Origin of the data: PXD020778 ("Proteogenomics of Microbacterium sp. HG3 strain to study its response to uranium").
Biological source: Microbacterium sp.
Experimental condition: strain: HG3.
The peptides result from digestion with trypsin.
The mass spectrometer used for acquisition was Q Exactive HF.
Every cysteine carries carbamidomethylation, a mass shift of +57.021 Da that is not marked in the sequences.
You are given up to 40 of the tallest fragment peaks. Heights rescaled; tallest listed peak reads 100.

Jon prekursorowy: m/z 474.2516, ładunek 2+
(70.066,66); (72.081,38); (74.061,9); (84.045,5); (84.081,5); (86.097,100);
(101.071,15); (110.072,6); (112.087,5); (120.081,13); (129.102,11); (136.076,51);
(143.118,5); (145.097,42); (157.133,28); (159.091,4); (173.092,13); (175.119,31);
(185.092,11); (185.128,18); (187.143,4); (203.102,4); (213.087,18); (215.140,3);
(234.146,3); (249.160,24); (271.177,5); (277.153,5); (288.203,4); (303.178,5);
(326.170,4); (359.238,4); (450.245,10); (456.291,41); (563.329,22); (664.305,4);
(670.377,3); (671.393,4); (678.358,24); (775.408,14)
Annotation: y1 +R (175.119) | y2 +Q (303.178) | y3 +F (450.245) | y4 +L (563.329) | y5 +D (678.358) | y6 +P (775.408) | b2 +TA (173.092) | a1 (74.061) | a2 (145.097) | internal PD-CO (185.092) | internal PD (213.087) | internal PDL (326.170) | imm. P (70.066) | imm. Q-NH3 (84.045) | imm. L/I (86.097) | imm. Q (101.071) | imm. R-NH3 (112.087) | imm. F (120.081)
Rank 1: TAPDLFQR [99%]
PTMs: none | Molecular formula: C42H66N12O13 | Calculated mass: 946.4872 Da | Precursor error: +1.5 ppm | Matched intensity: 60% | Residues whose order the peaks leave open: T1-A2